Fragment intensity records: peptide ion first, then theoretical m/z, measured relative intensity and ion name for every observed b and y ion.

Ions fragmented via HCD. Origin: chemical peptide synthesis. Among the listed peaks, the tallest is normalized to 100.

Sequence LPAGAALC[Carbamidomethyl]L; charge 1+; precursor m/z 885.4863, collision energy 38
211.1441 40 b2
282.1812 16 b3
292.1326 67 y2
339.2027 49 b4
405.2166 7 y3
410.2398 56 b5
481.2769 100 b6
594.3610 9 b7
772.4022 7 y8

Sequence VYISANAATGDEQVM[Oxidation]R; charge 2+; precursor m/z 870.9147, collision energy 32
175.1190 10 y1
263.1390 100 b2
322.1544 8 y2
376.2231 12 b3
421.2228 10 y3
463.2551 6 b4
534.2922 2 b5
549.2814 8 y4
648.3351 3 b6
678.3239 18 y5
719.3723 8 b7
793.3509 7 y6
850.3723 31 y7
951.4200 42 y8
1022.4572 45 y9
1093.4943 22 y10
1207.5372 28 y11
1278.5743 13 y12
1365.6063 30 y13
1478.6904 6 y14

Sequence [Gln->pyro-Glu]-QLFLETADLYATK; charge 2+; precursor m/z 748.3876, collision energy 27
147.1128 15 y1
225.1234 4 b2
248.1605 13 y2
319.1976 21 y3
372.1918 67 b3
482.2609 17 y4
485.2758 38 b4
562.7953 6 y10^2
595.3450 10 y5
614.3184 18 b5
636.3295 8 y11^2
710.3719 31 y6
715.3661 11 b6
781.4091 41 y7
882.4567 100 y8
901.4302 8 b8
1011.4993 93 y9
1124.5834 17 y10